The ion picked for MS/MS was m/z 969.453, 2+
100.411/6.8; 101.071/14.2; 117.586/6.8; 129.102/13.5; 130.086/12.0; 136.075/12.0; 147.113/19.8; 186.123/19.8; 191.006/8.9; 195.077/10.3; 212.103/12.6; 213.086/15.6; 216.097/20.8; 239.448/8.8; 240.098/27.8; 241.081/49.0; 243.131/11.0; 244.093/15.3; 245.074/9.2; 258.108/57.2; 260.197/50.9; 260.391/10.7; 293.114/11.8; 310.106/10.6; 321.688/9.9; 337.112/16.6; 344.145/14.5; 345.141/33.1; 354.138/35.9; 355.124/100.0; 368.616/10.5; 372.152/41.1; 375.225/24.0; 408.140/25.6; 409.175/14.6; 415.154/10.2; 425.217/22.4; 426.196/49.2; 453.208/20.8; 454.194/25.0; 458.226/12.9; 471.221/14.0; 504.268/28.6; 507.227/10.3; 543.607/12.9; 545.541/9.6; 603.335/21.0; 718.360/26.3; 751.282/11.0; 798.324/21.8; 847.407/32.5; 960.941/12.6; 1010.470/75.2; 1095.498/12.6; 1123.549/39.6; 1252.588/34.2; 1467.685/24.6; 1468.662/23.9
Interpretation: QENVSQEIYEDVEDLK
Confidence in the match: 0.99
Modifications: none | Elemental formula: C82H128N20O34 | Monoisotopic mass: 1936.8902 Da | Explained intensity: 74% | Cleavages seen: 13 of 15 | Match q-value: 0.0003 | Precursor neutral mass: 1936.891 Da
Matched peaks: {"b3-NH3": 355.12, "y8": 1010.47, "b2": 258.11, "y2": 260.20, "b2-NH3": 241.08, "b3": 372.15, "y9": 1123.55, "b3-H2O": 354.14, "y10": 1252.59, "int SQE": 345.14, "y7": 847.41, "y4": 504.27, "b2-H2O": 240.10, "y6": 718.36, "int YED": 408.14, "b4-NH3": 454.19, "y12": 1467.69, "y3": 375.23, "b7-NH3": 798.32, "y5": 603.34, "b4-H2O": 453.21, "int SQ": 216.10, "y1": 147.11, "int EN": 244.09, "int EDV": 344.15, "a1": 101.07, "b4": 471.22, "y1-H2O": 129.10, "int SQEI": 458.23, "prec-NH3^2": 960.94, "Y immonium": 136.08, "y1-NH3": 130.09, "int YE": 293.11}

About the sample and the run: Digested with trypsin. MS used: Orbitrap Fusion Lumos.